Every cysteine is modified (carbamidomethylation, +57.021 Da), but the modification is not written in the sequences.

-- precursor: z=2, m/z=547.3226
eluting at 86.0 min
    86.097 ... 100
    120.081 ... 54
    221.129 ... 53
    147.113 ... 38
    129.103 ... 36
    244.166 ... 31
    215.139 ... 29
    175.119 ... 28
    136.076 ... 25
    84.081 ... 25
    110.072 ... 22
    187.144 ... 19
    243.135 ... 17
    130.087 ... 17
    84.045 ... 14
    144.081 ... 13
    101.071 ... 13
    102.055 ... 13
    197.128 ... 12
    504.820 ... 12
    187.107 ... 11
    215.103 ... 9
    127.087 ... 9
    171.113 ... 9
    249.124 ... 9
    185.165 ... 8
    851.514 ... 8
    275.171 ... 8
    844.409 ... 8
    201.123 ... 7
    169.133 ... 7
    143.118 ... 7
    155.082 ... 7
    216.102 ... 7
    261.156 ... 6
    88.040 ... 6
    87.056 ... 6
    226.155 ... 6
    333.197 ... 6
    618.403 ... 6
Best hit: LEINLNHLK
ID confidence: good, 85%
Next best: none in contention
Modified residues: none; Chemical formula: C49H84N14O14; Theoretical neutral mass: 1092.6291 Da; Precursor error: +1.4 ppm; Intensity explained: 45%; Order not shown by the fragments: L1-E2, I3-L8
Assigned peaks:
- Imm-L/I, 86.10
- y1+, 147.11
- y1-H2O+, 129.10
- a2+, 215.14
- Imm-K-NH3, 84.08
- Imm-H, 110.07
- b2+, 243.14
- y1-NH3+, 130.09
- Imm-E-H2O, 84.05
- Imm-E, 102.06
- y7+, 851.51
- Imm-N, 87.06

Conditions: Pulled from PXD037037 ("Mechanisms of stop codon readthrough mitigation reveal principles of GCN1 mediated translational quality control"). The study's record names Caenorhabditis elegans and Homo sapiens. Digestion: trypsin. Acquisition details: instrument Q Exactive HF, fragmentation HCD.